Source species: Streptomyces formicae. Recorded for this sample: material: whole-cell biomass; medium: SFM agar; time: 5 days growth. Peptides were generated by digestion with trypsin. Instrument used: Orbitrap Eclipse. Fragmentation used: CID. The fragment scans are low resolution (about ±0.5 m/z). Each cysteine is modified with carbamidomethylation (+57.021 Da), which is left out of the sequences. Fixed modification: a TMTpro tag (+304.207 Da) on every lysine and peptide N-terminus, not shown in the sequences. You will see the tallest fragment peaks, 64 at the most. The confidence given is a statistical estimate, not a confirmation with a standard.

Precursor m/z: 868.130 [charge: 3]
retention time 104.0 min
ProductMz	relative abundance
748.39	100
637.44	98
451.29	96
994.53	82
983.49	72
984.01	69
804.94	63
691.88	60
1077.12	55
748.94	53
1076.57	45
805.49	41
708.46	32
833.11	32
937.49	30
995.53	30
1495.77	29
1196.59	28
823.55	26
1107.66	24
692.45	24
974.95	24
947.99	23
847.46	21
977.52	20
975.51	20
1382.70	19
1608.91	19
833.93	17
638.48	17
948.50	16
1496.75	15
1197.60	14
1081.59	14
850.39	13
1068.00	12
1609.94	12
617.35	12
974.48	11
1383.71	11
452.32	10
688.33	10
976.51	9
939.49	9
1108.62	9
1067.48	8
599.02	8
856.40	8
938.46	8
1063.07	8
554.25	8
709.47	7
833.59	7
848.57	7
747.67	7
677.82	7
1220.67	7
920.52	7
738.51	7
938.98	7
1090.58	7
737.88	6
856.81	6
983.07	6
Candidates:
1. ALQTESFDWLLGNDAWK (99%)
Formula: C108[13C]14H182N24[15N]4O34 | Calculated mass: 2601.3724 Da | Intensity explained: 71% | Bond coverage: 12 of 16 | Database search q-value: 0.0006 | Source protein: DNA-directed RNA polymerase subunit beta (rpoB, A0A291QE99) | Organism: Streptomyces formicae | Precursor neutral mass: 2601.368 Da | Termini: one end was not made by the enzyme
Annotated peaks: 451.29 [y1]; 637.44 [y2]; 708.46 [y3]; 823.55 [y4]; 937.49 [y5]; 994.53 [y6]; 1107.66 [y7]; 554.25 [y7 2+]; 1220.67 [y8]; 617.35 [b3]; 847.46 [b5]; 1081.59 [b7]; 1196.59 [b8]; 599.02 [b8 2+]; 1382.70 [b9]; 691.88 [b9 2+]; 1495.77 [b10]; 748.39 [b10 2+]; 1608.91 [b11]; 804.94 [b11 2+]; 833.59 [b12 2+]; 947.99 [b14 2+]; 983.49 [b15 2+]; 1076.57 [b16 2+]; 920.52 [y5-NH3]; 977.52 [y6-NH3]; 1090.58 [y7-NH3]; 938.98 [b14-H2O 2+]; 974.48 [b15-H2O 2+]; 1067.48 [b16-H2O 2+]; 452.32 [y1 isotope]; 638.48 [y2 isotope]; 709.47 [y3 isotope]; 848.57 [b5 isotope]; 938.46 [y5 isotope]; 995.53 [y6 isotope]; 1108.62 [y7 isotope]; 1197.60 [b8 isotope]; 1383.71 [b9 isotope]; 1496.75 [b10 isotope]; 1609.94 [b11 isotope]